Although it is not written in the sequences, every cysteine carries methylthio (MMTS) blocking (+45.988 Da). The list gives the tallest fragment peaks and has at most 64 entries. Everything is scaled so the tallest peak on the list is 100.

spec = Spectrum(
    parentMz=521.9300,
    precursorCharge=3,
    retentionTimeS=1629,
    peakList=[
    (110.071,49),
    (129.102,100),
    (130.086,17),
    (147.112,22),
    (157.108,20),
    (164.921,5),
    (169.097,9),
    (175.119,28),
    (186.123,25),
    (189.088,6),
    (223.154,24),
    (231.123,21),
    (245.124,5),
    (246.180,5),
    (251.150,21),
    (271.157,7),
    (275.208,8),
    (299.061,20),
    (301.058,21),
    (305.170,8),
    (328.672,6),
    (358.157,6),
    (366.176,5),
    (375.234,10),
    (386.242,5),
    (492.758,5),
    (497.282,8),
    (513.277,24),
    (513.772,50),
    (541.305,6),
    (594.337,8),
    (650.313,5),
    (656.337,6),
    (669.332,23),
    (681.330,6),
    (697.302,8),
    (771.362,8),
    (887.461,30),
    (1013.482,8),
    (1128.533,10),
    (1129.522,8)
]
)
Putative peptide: GKHIDELDDHEKK (near certain, 99%)
Elemental formula: C66H106N20O24 | Precursor error: -0.5 ppm | Cleavages seen: 8 of 12 | Organism: Saccharomyces cerevisiae | Observed mass: 1562.768 Da
Marked peaks: 147.112 = y1, 275.208 = y2, 541.305 = y4, 271.157 = y4++, 656.337 = y5, 328.672 = y5++, 771.362 = y6, 1013.482 = y8, 1128.533 = y9, 186.123 = b2, 129.102 = y1-H2O, 130.086 = y1-NH3, 386.242 = y3-H2O, 681.330 = y11-NH3++, 169.097 = b2-NH3, 305.170 = b3-H2O, 358.157 = internal IDE, 366.176 = internal HID, 110.071 = immonium H

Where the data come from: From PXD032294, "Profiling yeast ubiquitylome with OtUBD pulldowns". This one is from Saccharomyces cerevisiae. Experimental condition: material: whole cell lysate, affinity pulldown eluate; medium: YPD; time: mid-exponential phase. Proteins were proteolysed with trypsin. These spectra were measured on Q Exactive.